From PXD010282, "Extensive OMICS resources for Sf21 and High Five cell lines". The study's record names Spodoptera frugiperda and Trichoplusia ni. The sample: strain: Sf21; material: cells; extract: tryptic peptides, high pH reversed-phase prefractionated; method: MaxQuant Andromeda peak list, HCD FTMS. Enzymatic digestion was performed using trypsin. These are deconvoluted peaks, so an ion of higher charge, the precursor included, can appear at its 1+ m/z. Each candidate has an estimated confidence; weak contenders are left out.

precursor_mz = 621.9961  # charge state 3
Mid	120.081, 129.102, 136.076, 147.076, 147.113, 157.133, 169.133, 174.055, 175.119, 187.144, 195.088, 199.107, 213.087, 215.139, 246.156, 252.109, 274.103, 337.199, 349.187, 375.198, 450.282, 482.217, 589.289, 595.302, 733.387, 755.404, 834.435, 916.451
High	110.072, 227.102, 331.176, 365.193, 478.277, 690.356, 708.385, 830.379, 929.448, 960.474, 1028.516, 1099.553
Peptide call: HNMVLLPVGSNLVDEAR - 99%
PTMs: none; Molecular formula: C80H134N24O25S; Backbone bonds with an ion: 9 of 16; Observed mass: 1862.966 Da; Order not fixed by the main ion series: H1-N2, M3-V4, P7-V8, G9-L12, V13-D14
Peak identities:
- imm H, 110.072
- y1, 175.119
- y2, 246.156
- b2, 252.109
- y3, 375.198
- b4, 482.217
- y5, 589.289
- b5, 595.302
- b6, 708.385
- y9, 960.474